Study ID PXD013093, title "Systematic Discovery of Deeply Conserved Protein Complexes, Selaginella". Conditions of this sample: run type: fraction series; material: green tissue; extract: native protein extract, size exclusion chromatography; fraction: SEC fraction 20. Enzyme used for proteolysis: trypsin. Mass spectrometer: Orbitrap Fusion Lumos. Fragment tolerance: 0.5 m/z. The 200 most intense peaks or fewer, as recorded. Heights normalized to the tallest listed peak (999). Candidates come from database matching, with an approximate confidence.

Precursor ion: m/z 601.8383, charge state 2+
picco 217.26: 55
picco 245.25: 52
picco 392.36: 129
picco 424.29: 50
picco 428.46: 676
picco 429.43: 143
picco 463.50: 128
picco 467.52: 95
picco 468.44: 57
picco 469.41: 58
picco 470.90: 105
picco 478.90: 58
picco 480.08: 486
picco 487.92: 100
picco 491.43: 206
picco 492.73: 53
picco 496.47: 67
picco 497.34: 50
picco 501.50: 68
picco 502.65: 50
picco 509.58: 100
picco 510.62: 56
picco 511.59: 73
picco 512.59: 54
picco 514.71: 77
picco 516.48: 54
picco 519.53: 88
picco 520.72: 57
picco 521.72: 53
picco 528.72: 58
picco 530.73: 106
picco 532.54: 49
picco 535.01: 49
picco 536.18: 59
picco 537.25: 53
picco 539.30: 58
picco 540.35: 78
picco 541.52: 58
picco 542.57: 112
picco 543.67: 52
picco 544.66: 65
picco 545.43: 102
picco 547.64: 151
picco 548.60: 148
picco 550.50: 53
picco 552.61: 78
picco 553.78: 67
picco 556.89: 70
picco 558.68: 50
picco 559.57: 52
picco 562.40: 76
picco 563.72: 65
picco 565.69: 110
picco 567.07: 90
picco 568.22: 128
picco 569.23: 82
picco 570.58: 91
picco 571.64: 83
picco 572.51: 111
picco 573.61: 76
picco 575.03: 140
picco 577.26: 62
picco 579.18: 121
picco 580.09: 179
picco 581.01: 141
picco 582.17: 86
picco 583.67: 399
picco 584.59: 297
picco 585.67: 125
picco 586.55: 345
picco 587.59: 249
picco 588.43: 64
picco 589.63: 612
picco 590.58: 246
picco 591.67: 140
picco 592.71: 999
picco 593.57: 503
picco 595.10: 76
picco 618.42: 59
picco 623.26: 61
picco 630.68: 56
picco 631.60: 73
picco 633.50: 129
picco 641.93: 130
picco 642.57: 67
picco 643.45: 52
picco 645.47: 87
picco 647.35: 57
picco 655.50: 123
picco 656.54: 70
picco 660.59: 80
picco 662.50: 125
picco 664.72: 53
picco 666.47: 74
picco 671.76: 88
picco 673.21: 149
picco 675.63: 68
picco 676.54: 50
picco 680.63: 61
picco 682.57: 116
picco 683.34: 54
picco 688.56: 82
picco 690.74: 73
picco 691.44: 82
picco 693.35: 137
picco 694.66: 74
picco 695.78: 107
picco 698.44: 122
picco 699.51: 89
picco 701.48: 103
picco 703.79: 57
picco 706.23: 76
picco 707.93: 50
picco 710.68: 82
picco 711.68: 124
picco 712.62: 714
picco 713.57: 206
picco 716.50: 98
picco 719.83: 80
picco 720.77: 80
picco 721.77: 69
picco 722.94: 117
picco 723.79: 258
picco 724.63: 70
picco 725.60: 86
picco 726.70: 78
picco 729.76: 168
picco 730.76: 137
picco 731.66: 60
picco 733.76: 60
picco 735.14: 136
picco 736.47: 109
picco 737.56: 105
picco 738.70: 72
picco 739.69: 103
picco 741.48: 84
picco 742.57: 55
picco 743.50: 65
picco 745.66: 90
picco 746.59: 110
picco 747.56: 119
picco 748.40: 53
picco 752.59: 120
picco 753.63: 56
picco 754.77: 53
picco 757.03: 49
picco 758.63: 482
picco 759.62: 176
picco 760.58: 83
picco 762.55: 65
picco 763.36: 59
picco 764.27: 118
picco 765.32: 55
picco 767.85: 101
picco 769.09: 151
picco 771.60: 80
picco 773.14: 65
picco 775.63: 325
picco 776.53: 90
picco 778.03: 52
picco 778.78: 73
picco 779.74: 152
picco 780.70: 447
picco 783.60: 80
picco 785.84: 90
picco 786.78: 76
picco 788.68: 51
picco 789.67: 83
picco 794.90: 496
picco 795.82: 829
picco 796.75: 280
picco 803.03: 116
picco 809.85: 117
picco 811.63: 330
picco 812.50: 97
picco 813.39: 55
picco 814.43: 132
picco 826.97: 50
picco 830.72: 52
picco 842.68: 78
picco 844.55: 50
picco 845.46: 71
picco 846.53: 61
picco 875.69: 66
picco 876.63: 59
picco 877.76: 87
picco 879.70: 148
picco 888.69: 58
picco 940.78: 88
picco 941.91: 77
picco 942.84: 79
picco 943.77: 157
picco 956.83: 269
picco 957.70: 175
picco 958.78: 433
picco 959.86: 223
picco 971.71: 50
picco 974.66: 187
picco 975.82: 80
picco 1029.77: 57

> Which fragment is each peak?
428.46 is y4; 655.50 is y6 +NI; 712.62 is y7 +G; 811.63 is y8 +V; 958.78 is y9 +F; 480.08 is y9++; 245.25 is b2 +LM; 392.36 is b3 +F; 491.43 is b4 +V; 662.50 is b6 +GN; 775.63 is b7 +I; 971.71 is b9 +PV; 645.47 is b6-NH3; 217.26 is a2; 463.50 is a4; 592.71 is precursor-H2O++; 429.43 is y4 M+1; 713.57 is y7 M+1; 776.53 is b7 M+1; 812.50 is y8 M+1; 959.86 is y9 M+1

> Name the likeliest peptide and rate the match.
LMFVGNIPVGR, probability 0.99